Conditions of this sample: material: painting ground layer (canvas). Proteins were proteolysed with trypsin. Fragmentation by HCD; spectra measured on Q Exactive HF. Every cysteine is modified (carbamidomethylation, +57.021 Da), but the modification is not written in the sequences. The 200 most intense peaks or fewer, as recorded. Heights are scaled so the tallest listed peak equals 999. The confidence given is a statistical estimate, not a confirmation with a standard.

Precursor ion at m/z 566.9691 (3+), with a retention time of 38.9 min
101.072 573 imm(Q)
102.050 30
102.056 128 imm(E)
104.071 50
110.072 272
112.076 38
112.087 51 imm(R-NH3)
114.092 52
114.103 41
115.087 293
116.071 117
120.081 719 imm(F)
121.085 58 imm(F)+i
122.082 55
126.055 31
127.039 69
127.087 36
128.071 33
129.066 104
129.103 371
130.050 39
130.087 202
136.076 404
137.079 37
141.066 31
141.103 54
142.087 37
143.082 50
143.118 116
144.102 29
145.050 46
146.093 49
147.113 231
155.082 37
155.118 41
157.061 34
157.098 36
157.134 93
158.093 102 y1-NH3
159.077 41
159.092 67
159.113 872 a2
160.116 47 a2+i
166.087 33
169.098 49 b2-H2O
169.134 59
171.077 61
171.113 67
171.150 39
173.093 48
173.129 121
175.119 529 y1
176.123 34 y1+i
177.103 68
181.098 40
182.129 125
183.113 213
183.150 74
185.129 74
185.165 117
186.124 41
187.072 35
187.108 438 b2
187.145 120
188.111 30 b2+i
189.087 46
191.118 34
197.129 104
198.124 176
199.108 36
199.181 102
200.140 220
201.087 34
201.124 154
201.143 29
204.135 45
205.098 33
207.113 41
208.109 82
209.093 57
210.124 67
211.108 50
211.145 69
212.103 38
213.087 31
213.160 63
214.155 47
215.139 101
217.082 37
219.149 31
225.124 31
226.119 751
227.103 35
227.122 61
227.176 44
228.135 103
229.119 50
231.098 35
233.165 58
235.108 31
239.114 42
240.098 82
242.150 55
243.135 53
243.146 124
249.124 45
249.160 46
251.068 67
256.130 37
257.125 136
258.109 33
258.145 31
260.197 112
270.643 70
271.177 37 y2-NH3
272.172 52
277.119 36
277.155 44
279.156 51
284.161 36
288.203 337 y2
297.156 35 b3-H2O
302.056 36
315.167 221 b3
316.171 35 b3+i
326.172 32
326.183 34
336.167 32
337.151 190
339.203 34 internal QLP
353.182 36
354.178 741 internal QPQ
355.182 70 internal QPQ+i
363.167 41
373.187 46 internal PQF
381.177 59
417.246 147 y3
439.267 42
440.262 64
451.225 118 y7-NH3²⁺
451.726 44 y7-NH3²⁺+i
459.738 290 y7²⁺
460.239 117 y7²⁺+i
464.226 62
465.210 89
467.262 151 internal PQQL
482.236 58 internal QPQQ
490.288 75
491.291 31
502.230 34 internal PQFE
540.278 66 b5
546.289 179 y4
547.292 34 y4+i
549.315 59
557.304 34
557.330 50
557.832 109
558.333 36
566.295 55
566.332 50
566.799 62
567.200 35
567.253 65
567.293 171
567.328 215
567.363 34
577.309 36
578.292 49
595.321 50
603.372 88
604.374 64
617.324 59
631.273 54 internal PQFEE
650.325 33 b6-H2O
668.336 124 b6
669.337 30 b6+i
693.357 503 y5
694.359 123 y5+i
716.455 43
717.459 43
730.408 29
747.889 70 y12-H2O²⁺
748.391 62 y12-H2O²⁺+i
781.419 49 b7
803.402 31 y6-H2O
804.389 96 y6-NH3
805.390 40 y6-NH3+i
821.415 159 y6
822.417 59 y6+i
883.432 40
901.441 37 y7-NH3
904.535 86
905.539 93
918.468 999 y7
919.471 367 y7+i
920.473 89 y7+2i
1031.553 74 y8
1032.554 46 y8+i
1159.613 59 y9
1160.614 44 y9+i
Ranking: {"SVQPQQLPQFEEIR": "very strong"}
Modifications: none | Chemical formula: C75H119N21O24 | Theoretical neutral mass: 1697.8737 Da | Bonds covered: 11 of 13 | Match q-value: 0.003 | Peptide ends: one end was not made by the enzyme | Residues whose order the peaks leave open: S1-V2, P4-Q5